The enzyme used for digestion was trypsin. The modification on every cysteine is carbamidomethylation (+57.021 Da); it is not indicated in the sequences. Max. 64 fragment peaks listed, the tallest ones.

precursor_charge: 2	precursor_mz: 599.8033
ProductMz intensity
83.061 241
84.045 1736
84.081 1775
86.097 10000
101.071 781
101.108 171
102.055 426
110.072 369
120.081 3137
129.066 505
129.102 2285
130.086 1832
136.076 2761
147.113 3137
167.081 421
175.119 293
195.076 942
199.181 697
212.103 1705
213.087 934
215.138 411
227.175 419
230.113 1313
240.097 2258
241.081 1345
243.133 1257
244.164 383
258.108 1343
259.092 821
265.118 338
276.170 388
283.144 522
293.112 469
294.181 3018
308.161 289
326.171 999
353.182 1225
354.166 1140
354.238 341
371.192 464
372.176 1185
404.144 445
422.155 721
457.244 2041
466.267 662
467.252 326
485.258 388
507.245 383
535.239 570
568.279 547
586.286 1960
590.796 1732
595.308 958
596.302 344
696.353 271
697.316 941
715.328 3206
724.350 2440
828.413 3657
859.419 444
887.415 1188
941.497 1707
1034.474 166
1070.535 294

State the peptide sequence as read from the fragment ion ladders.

Taking the precursor at m/z 599.8033 with its charge of 2+, we get a neutral mass of 1197.592 Da.

Beginning at water plus a proton (19.018), read the y ions from the C-terminus:
y1 147.113: +128.095 = K
y2 294.181: +147.068 = F
y3 457.244: +163.063 = Y
y4 586.286: +129.042 = E
y5 715.328: +129.042 = E
y6 828.413: +113.085 = L/I
y7 941.497: +113.084 = L/I
y8 1070.535: +129.038 = E
Gap from the last y ion to MH+: 128.06 = Q

The b series goes from the N-terminus, and its starting value is a proton (1.007):
b2 258.108: +257.101 = a gap (could be A + W, or C(+57.02) + P, or E + Q, in either order)
b3 371.192: +113.084 = L/I

Spectrum assigned to QEILEEYFK (calc. 1197.592 Da). The ladders do not distinguish L from I.

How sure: 99%
Identified fragments:
147.113 y_1
294.181 y_2
457.244 y_3
586.286 y_4
715.328 y_5
828.413 y_6
941.497 y_7
1070.535 y_8
258.108 b_2
371.192 b_3
129.102 y_1-H2O
130.086 y_1-NH3
276.170 y_2-H2O
568.279 y_4-H2O
697.316 y_5-H2O
240.097 b_2-H2O
241.081 b_2-NH3
353.182 b_3-H2O
354.166 b_3-NH3
466.267 b_4-H2O
467.252 b_4-NH3
595.308 b_5-H2O
724.350 b_6-H2O
887.415 b_7-H2O
1034.474 b_8-H2O
101.071 a_1
230.113 a_2
590.796 precursor-H2O++
199.181 internal IL-CO
215.138 internal EI-CO
227.175 internal IL
243.133 internal EI
259.092 internal EE
265.118 internal EY-CO
293.112 internal EY
372.176 internal LEE
404.144 internal EEY-H2O
422.155 internal EEY
485.258 internal EILE
535.239 internal LEEY
84.045 imm. E-H2O
84.081 imm. K-NH3
86.097 imm. L/I
101.108 imm. K
102.055 imm. E
120.081 imm. F
136.076 imm. Y